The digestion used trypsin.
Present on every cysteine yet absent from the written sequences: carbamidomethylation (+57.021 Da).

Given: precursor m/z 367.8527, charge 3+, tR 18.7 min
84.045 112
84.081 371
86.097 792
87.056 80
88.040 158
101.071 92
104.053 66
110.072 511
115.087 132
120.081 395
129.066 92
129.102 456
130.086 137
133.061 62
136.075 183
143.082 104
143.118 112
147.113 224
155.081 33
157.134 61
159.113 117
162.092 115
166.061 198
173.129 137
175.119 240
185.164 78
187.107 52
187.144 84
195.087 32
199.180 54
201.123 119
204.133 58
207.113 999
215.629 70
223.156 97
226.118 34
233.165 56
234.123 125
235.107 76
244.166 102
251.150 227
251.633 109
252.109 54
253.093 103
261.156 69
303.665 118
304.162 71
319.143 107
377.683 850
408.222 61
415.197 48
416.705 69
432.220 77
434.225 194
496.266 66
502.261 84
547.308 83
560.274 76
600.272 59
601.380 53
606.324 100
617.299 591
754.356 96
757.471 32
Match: SFIHGGAQER
Match probability: 0.99
Close rivals: nothing close
Formula: C47H72N16O15; Precursor error: -0.0 ppm; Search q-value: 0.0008; Observed mass: 1100.536 Da
Annotated peaks:
84.045: immonium E-H2O
86.097: immonium L/I
101.071: immonium Q
110.072: immonium H
120.081: immonium F
129.066: GA internal
175.119: y1
195.087: HG internal
207.113: a2
223.156: IH-CO internal
234.123: b4-H2O^2
235.107: b2
251.150: IH internal
252.109: HGG internal
304.162: y2
377.683: y7^2
415.197: y3-NH3
432.220: y3
434.225: y8^2
560.274: y5
600.272: y6-NH3
617.299: y6
754.356: y7